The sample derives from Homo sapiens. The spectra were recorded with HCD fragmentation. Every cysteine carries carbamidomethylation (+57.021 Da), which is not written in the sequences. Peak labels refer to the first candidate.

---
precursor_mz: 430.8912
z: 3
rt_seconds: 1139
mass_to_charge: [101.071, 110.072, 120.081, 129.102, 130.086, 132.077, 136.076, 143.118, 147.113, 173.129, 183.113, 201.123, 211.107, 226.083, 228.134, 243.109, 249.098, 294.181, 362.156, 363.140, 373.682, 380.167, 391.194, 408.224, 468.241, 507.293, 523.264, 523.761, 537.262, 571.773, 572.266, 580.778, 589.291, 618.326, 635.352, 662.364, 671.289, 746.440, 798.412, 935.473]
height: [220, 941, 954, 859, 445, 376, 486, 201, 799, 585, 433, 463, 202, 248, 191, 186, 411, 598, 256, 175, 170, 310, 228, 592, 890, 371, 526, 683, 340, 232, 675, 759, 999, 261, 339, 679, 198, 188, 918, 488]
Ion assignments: y1 +K (147.113), y2 +F (294.181), y3 +N (408.224), y4 +V (507.293), y5 +Q (635.352), y6 +Y (798.412), y7 +H (935.473), y7^2+ (468.241), y9^2+ +NQ (589.291), b2 +LN (228.134), y1-18 (129.102), y1-17 (130.086), y3-17 (391.194), y5-17 (618.326), y8-17^2+ (523.761), y9-17^2+ (580.778), b2-17 (211.107), NQ internal (243.109), NQH internal (380.167), immonium Q (101.071), immonium H (110.072), immonium F (120.081), immonium Y (136.076)
Likeliest peptide: LNQHYQVNFK
Certainty: very strong
Runners-up: none
Theoretical neutral mass: 1289.6517 Da
Precursor mass error: +0.1 ppm
Share of listed intensity explained: 67%
Bond coverage: 9 of 9
From protein: Bifunctional glutamate/proline--tRNA ligase (EPRS1, P07814)
Protein positions: 220-229
Residues the ladder does not order: none